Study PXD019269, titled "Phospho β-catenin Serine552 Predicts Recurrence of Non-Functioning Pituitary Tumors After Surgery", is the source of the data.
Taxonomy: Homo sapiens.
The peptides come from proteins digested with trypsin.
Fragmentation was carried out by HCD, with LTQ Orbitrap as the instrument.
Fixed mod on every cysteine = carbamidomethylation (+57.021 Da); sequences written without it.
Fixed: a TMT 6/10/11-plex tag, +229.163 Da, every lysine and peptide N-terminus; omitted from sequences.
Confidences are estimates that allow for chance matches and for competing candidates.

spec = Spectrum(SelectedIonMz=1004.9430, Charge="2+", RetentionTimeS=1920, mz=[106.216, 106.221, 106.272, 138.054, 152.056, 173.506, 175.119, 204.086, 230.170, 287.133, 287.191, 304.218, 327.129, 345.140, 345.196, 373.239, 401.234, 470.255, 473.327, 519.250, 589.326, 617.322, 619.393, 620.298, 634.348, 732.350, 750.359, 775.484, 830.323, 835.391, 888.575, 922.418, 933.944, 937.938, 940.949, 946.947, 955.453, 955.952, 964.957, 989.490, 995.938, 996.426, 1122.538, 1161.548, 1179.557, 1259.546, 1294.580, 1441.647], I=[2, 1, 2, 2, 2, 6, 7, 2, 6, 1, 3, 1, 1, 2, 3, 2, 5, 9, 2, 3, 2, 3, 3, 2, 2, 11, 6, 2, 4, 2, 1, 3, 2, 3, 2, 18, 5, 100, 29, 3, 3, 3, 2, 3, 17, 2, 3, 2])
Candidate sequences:
1) GNS[+79.9663]FDGSLSSQTSQER: 99%
Mods: phosphorylation on S3
Formula: C75[13C]4H127N23[15N]O35P
Theoretical neutral mass: 2007.8738 Da
Explained intensity: 67%
Bond coverage: 11 of 15
Protein match: Protein unc-80 homolog (UNC80, Q8N2C7)
Position in protein: 292-307
Protein's organism: Homo sapiens
Order taken from the database: S7-L8, S10-Q11, S13-E15
Fragment ions: {"175.119": "y1", "519.250": "y4", "620.298": "y5", "835.391": "y7", "922.418": "y8", "1122.538": "y10", "1179.557": "y11", "1294.580": "y12", "1441.647": "y13", "287.191": "b1", "401.234": "b2", "830.323": "b5", "287.133": "y2-NH3", "1161.548": "y11-H2O", "470.255": "b3-H3PO4", "617.322": "b4-H3PO4", "732.350": "b5-H3PO4", "989.490": "b8-H3PO4", "373.239": "a2", "955.952": "precursor-H3PO4++", "995.938": "precursor-H2O++", "996.426": "precursor-NH3++", "327.129": "internal SQE-H2O", "345.140": "internal SQE", "230.170": "cleaved tag"}